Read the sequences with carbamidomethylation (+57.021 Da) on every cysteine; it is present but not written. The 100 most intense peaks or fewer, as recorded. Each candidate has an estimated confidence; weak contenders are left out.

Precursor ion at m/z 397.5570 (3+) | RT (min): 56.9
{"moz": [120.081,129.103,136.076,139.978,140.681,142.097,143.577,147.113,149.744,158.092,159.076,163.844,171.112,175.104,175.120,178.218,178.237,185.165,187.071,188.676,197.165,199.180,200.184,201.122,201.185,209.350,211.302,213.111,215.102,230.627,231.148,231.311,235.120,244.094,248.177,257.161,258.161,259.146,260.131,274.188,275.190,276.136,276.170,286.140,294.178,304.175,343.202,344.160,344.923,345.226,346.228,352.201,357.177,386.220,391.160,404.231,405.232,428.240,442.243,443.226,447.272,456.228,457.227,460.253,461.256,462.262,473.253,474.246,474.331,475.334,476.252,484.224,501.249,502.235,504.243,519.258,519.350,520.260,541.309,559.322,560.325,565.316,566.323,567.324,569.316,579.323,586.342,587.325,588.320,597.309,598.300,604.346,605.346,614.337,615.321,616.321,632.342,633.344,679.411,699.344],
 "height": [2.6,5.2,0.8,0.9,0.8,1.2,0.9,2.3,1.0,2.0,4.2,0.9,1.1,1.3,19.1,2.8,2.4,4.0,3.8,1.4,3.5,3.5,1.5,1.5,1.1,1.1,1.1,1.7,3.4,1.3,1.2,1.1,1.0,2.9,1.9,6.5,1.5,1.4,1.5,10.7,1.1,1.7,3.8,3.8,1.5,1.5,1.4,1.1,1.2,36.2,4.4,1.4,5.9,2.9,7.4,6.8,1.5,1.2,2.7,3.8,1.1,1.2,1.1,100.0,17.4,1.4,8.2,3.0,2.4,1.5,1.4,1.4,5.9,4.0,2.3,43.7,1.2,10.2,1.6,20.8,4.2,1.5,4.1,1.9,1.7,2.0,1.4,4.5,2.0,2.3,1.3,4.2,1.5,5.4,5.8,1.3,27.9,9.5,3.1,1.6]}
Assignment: KFQDLVDAVR - 99%
Modifications: none; Precursor mass error: +3.1 ppm; Cleavages seen: 8 of 9; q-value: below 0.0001; Precursor neutral mass: 1189.649 Da; Residues whose order the peaks leave open: K1-F2
What each peak is:
y1: 175.120
y2: 274.188
y3: 345.226
y4: 460.253
y4²⁺: 230.627
y5: 559.322
b2: 276.170
b3: 404.231
b4: 519.258
b4²⁺: 260.131
b5: 632.342
y1-NH3: 158.092
y2-NH3: 257.161
y4-H2O: 442.243
y4-NH3: 443.226
y5-H2O: 541.309
b2-H2O: 258.161
b2-NH3: 259.146
b3-H2O: 386.220
b4-H2O: 501.249
b4-NH3: 502.235
b5-H2O: 614.337
b5-NH3: 615.321
a2: 248.177
a5: 604.346
internal-DA-CO: 159.076
internal-AV: 171.112
internal-DA: 187.071
internal-VD: 215.102
internal-QD: 244.094
internal-FQ: 276.136
internal-VDA: 286.140
internal-QDL: 357.177
internal-FQD: 391.160
internal-FQDL: 504.243
immonium F: 120.081
y2 M+1: 275.190
y3 M+1: 346.228
b3 M+1: 405.232
y4 M+1: 461.256
y4 M+2: 462.262
b4 M+1: 520.260
y5 M+1: 560.325
a5 M+1: 605.346
b5-NH3 M+1: 616.321
b5 M+1: 633.344

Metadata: Digestion protease: trypsin. Tandem mass spectra were obtained on Orbitrap Fusion Lumos by means of HCD fragmentation.